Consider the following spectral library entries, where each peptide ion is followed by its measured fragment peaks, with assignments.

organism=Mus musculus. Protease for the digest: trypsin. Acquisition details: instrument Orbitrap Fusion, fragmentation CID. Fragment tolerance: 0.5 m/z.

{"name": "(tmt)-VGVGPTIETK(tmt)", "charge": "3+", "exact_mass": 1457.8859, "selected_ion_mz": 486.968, "ions": [[343.40,5],[360.47,2,"y4++"],[362.22,2],[376.34,20,"y1"],[377.29,5,"y1 13C"],[386.45,2,"b2"],[404.82,4],[408.78,2],[418.58,20,"b7-H2O++"],[427.70,12,"b7++"],[439.44,5],[455.40,3],[457.52,3,"a3"],[462.50,3],[465.91,9],[466.72,3],[471.18,2],[472.39,8],[473.02,14],[475.43,15],[477.45,19,"y2"],[478.55,12],[479.36,2],[481.36,100,"prec-H2O+++"],[482.22,6],[492.46,3],[542.68,22,"b9++"],[588.47,4,"y3-H2O"],[589.72,3],[606.46,12,"y3"],[607.44,8],[686.55,2],[722.48,4],[723.59,2],[740.60,4,"b6"],[741.70,4],[775.41,6],[799.56,2],[853.63,2,"b7"],[854.69,4]]}
Reliability: very high

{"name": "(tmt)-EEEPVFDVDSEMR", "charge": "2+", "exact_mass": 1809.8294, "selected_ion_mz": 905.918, "ions": [[306.31,18,"y2"],[359.37,10,"b1"],[460.53,13,"a2"],[488.32,34,"b2"],[522.28,63,"y4"],[523.00,7],[589.41,17,"a3"],[617.37,75,"b3"],[637.51,7,"y5"],[736.48,100,"y6"],[785.63,12,"a5"],[813.46,28,"b5"],[851.62,9,"y7"],[871.08,6],[874.02,25],[875.34,8],[876.17,8],[884.39,21],[885.09,11],[889.65,13],[897.21,29,"prec-H2O++"],[960.62,14,"b6"],[978.67,8],[998.57,11,"y8"],[1060.24,6],[1072.98,6],[1075.67,92,"b7"],[1076.76,15,"b7 13C"],[1174.75,7,"b8"],[1194.75,80,"y10"],[1195.69,10,"y10 13C"],[1248.86,6],[1289.78,94,"b9"],[1305.76,10,"y11-H2O"],[1323.85,21,"y11"],[1452.87,28,"y12"],[1487.85,8,"b11-H2O"],[1505.84,18,"b11"],[1636.97,9,"b12"],[1656.98,21]]}
Reliability: very high

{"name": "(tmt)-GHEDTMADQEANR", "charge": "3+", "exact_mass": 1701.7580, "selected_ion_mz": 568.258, "ions": [[289.25,20,"y2"],[323.29,8],[334.85,24,"b4++"],[360.37,22,"y3"],[376.35,39],[385.20,46,"b5++"],[404.23,7],[424.29,15,"b2"],[436.73,16],[441.82,12,"b6-H2O++"],[450.78,44,"b6++"],[467.81,15,"y8++"],[486.36,28,"b7++"],[489.41,38,"y4"],[504.42,7],[523.22,9],[536.19,42],[538.44,7],[543.86,41,"b8++"],[546.82,20],[550.33,57],[553.10,15],[556.52,44],[559.29,35],[562.47,100,"prec-H2O+++"],[607.81,22,"b9++"],[617.33,43,"y5"],[672.36,25,"b10++"],[707.96,36,"b11++"],[715.05,10],[732.41,65,"y6"],[764.92,10,"b12++"],[769.43,17,"b5"],[803.62,72,"y7"],[804.48,10,"y7 13C"],[900.51,12,"b6"],[934.40,20,"y8"],[971.58,13,"b7"],[1035.57,16,"y9"],[1086.58,7,"b8"]]}
Reliability: very high

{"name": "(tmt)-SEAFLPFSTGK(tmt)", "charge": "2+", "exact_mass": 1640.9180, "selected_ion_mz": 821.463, "ions": [[376.49,8,"y1"],[433.42,9,"y2"],[446.28,15,"b2"],[517.24,12,"b3"],[523.53,6],[534.45,10,"y3"],[588.13,6],[594.21,6],[597.14,6],[621.75,18,"y4"],[629.51,8],[635.44,17],[636.42,7],[664.48,49,"b4"],[686.47,7],[748.71,6],[768.36,9,"y5"],[772.41,14],[777.49,79,"b5"],[778.39,6,"b5 13C"],[789.59,11],[794.86,6],[799.94,13],[806.39,16],[812.64,16,"prec-H2O++"],[813.53,18],[851.70,7],[865.68,100,"y6"],[916.82,8],[978.68,13,"y7"],[1001.71,10],[1058.73,6],[1125.84,13,"y8"],[1145.24,6],[1192.84,11],[1194.00,7],[1196.82,15,"y9"],[1209.77,10,"b9"],[1484.05,8],[1485.18,8]]}
Reliability: very high

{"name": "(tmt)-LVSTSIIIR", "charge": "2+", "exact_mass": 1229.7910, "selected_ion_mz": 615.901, "ions": [[175.18,13,"y1"],[230.23,40],[271.35,6,"y2-NH3"],[288.29,7,"y2"],[315.40,14,"a1"],[343.46,36,"b1"],[349.28,7],[359.06,7],[376.45,20],[384.51,8],[442.54,23,"b2"],[529.42,11,"b3"],[542.34,7],[572.86,7],[592.91,7],[594.05,40],[594.81,34],[601.47,14,"y5"],[606.98,26,"prec-H2O++"],[716.63,7],[717.54,13,"b5"],[789.65,60,"y7"],[799.64,7],[812.58,15,"b6-H2O"],[830.60,44,"b6"],[854.28,15],[855.38,7],[856.54,9],[879.85,7],[888.76,100,"y8"],[943.64,58,"b7"],[1001.65,17],[1056.79,31,"b8"],[1057.47,9],[1058.70,8],[1072.89,24],[1073.74,22],[1074.81,21],[1075.85,16],[1076.84,11]]}
Reliability: very high